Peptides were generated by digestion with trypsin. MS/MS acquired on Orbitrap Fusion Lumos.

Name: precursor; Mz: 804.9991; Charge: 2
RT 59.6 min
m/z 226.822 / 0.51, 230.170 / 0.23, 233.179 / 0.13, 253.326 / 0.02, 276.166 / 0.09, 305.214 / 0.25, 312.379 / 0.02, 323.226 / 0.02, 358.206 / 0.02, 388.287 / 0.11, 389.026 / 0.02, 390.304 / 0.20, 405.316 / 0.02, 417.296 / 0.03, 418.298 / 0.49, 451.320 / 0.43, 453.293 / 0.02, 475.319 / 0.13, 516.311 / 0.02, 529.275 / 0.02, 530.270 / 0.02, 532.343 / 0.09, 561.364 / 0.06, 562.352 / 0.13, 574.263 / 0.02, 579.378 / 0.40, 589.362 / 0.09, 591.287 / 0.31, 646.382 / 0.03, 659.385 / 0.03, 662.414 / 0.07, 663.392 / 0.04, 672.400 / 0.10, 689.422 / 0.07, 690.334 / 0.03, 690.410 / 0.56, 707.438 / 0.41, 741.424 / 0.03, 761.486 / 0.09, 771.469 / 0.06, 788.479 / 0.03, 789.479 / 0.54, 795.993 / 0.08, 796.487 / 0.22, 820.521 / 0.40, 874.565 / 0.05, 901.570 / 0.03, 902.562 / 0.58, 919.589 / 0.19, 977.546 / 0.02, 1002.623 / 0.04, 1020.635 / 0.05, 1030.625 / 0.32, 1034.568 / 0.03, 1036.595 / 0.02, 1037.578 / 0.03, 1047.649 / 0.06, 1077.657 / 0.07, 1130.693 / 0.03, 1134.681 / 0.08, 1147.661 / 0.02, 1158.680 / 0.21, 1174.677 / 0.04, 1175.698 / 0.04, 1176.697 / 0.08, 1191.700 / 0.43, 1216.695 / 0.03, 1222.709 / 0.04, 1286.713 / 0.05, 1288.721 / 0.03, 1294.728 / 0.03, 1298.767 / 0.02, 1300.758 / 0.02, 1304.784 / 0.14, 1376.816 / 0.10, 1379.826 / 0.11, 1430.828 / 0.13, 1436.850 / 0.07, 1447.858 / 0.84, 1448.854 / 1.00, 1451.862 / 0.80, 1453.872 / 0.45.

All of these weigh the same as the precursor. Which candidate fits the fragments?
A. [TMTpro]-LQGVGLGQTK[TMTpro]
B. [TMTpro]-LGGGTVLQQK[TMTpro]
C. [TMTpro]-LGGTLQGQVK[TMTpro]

B

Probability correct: 99%
Matched peaks: 305.214 = tag ion; 390.304 = a1; 418.298 = b1; 451.320 = y1; 475.319 = b2; 532.343 = b3; 561.364 = y2-H2O; 562.352 = y2-NH3; 579.378 = y2; 589.362 = b4; 662.414 = a5; 672.400 = b5-H2O; 689.422 = y3-H2O; 690.410 = b5; 707.438 = y3; 761.486 = a6; 771.469 = b6-H2O; 789.479 = b6; 795.993 = precursor-H2O++; 796.487 = precursor-NH3++; 820.521 = y4; 874.565 = a7; 902.562 = b7; 919.589 = y5; 1002.623 = y6-H2O; 1020.635 = y6; 1030.625 = b8; 1077.657 = y7; 1134.681 = y8; 1158.680 = b9; 1174.677 = y9-NH3; 1191.700 = y9